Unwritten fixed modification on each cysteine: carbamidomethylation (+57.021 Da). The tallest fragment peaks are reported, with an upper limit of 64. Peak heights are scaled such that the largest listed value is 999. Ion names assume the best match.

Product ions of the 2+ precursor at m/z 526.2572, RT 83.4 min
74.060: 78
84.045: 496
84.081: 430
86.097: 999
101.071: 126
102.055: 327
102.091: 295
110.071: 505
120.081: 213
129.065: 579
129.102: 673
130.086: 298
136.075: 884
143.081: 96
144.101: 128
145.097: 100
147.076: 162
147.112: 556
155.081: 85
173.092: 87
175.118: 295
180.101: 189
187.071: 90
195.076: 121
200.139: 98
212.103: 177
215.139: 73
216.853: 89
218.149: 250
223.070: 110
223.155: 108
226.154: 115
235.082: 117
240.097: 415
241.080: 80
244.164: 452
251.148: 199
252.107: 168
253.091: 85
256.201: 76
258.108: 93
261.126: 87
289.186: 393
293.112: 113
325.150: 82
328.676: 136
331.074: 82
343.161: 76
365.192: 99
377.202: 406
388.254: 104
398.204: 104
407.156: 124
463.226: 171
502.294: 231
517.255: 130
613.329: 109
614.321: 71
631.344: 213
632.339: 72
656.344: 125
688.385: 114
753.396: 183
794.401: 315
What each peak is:
- 84.05: imm. E-H2O
- 84.08: imm. K-NH3
- 101.07: imm. Q
- 102.06: a1
- 129.10: y1-H2O
- 130.09: y1-NH3
- 136.08: imm. Y
- 147.11: y1
- 200.14: y2-H2O
- 218.15: y2
- 240.10: b2-H2O
- 241.08: b2-NH3
- 258.11: b2
- 289.19: y3
- 325.15: internal ENV-H2O
- 343.16: internal ENV
- 388.25: y4
- 407.16: internal YEN
- 502.29: y5
- 613.33: y6-H2O
- 631.34: y6
- 794.40: y7
Ranked matches:
  EQYENVAAK (prob. 99%)
PTMs: none
Calculated monoisotopic mass: 1050.4982 Da
Bonds covered: 7 of 8
Residues whose order the peaks leave open: E1-Q2

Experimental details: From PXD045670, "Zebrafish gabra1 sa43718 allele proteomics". organism=Danio rerio. Conditions of this sample: material: whole brain homogenate. Enzymatic digestion was performed using trypsin. Analysis was carried out on Q Exactive.